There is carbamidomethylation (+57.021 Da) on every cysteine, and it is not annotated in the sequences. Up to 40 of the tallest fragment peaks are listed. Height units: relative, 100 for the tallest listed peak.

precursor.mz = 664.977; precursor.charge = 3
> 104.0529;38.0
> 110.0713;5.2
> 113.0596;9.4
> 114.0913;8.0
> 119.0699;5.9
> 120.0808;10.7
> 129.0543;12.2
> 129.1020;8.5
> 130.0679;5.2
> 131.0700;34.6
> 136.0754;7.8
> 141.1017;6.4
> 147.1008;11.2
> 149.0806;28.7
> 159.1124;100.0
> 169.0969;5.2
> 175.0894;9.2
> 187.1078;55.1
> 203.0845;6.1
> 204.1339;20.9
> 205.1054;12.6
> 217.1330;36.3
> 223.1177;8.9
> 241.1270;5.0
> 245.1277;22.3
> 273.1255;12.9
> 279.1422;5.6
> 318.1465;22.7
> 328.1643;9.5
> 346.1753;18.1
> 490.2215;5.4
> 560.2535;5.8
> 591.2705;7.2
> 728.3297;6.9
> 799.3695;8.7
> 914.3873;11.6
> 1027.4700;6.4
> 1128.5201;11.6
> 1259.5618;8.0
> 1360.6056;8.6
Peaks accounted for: 204.13: y2 +GK | 490.22: y5 +NGN(deam) | 591.27: y6 +T | 728.33: y7 +H | 799.37: y8 +A | 914.39: y9 +D | 1027.47: y10 +I | 1128.52: y11 +T | 1259.56: y12 +M | 1360.61: y13 +T | 187.11: b2 +SV | 318.15: b3 +M | 129.10: y1-H2O | 169.10: b2-H2O | 159.11: a2 | 175.09: internal MA-CO | 203.08: internal MA | 217.13: internal PF-CO | 245.13: internal PF | 328.16: internal PFT-H2O | 346.18: internal PFT | 104.05: M immonium | 110.07: H immonium | 120.08: F immonium
Peptide: SVMAPFTMTIDAHTNGN(deam)GK
Confidence: 0.60
Alternative assignments: SVMAPFTMTIDAHTN(deam)GNGK, 0.35
Protein match: Apolipoprotein B-100 (APOB, P04114)
Residues: 1898-1916
Species: Homo sapiens
Measured neutral mass: 1991.909 Da

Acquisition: Material from Homo sapiens was analysed. Cleavage enzyme: trypsin. Setup: Q Exactive, HCD.